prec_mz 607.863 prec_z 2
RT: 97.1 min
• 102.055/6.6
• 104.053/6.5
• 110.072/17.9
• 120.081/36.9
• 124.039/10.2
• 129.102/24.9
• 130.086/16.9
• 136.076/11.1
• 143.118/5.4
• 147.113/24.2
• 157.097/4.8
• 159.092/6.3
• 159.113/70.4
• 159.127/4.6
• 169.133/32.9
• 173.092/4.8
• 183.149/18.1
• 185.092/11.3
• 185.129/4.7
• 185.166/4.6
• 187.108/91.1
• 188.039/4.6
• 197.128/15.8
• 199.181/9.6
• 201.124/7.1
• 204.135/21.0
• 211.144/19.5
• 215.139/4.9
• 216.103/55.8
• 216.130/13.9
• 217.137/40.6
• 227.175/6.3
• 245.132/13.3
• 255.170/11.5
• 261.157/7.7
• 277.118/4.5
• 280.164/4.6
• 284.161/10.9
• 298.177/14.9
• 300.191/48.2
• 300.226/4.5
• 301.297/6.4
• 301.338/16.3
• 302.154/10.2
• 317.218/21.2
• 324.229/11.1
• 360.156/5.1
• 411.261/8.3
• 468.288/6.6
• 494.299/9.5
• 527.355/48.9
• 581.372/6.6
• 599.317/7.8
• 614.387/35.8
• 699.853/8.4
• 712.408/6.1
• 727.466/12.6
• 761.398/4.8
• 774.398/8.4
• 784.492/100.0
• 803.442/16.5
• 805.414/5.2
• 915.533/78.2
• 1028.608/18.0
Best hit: SVIMGLSPILGK - 99%
Theoretical neutral mass: 1213.7104 Da | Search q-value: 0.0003 | Source protein: Serine/threonine-protein phosphatase 2A 65 kDa regulatory subunit A alpha isoform (Ppp2r1a, Q76MZ3) | Cleavage: one end was not made by the enzyme
Annotated peaks: 104.053 (imm. M), 129.102 (y1-H2O), 130.086 (y1-NH3), 147.113 (y1), 157.097 (internal SP-CO), 159.113 (a2), 183.149 (internal PI-CO), 185.092 (internal SP), 187.108 (b2), 199.181 (internal IL-CO), 201.124 (internal LS), 204.135 (y2), 211.144 (internal PI), 217.137 (internal IM-CO), 227.175 (internal IL), 245.132 (internal IM), 280.164 (internal LSP-H2O), 298.177 (internal LSP), 300.191 (b3), 302.154 (internal IMG), 317.218 (y3), 324.229 (internal PIL), 411.261 (internal LSPI), 527.355 (y5), 614.387 (y6), 727.466 (y7), 784.492 (y8), 915.533 (y9), 1028.608 (y10)

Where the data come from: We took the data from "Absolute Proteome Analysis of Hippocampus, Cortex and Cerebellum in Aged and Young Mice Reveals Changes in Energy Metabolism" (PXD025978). Source species: Mus musculus. The sample: strain: C57BL/10J; extract: SDS lysate, MED FASP LysC and trypsin digest. The enzyme used for digestion was trypsin. Spectra were acquired by HCD fragmentation; the instrument was Q Exactive HF.